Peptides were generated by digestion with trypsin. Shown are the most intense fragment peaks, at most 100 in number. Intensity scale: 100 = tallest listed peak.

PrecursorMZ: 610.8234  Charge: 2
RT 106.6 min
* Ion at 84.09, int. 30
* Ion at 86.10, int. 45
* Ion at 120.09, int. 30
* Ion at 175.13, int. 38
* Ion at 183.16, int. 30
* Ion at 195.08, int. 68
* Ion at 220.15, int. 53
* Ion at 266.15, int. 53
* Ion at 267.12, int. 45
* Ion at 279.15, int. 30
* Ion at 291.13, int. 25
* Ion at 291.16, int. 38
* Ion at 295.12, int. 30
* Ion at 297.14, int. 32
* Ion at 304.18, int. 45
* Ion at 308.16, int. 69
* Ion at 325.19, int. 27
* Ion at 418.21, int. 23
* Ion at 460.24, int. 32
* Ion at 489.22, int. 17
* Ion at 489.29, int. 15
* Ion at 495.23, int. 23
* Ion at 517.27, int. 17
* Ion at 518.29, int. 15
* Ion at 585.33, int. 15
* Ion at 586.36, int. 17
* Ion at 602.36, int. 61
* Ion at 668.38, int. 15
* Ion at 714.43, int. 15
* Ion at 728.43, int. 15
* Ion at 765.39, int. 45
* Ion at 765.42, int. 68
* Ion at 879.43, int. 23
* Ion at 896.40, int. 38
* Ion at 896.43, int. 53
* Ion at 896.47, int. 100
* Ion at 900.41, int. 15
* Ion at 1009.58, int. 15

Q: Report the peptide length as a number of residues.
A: 10 amino acid residues.

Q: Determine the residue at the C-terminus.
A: That is arginine (R).

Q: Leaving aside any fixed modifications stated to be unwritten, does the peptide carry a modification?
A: No.

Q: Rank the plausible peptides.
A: NPIMYLNSLR (99%)

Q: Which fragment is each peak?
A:
| m/z | ion |
|---|---|
| 896.47 | y7+ |
| 308.16 | b3-NH3+ |
| 195.08 | b2-NH3+ |
| 765.42 | y6+ |
| 602.36 | y5+ |
| 175.13 | y1+ |
| 325.19 | b3+ |
| 879.43 | y7-NH3+ |
| 489.29 | y4+ |
| 585.33 | y5-NH3+ |
| 1009.58 | y8+ |

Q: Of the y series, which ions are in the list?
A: y1, y4, y5, y6, y7 and y8.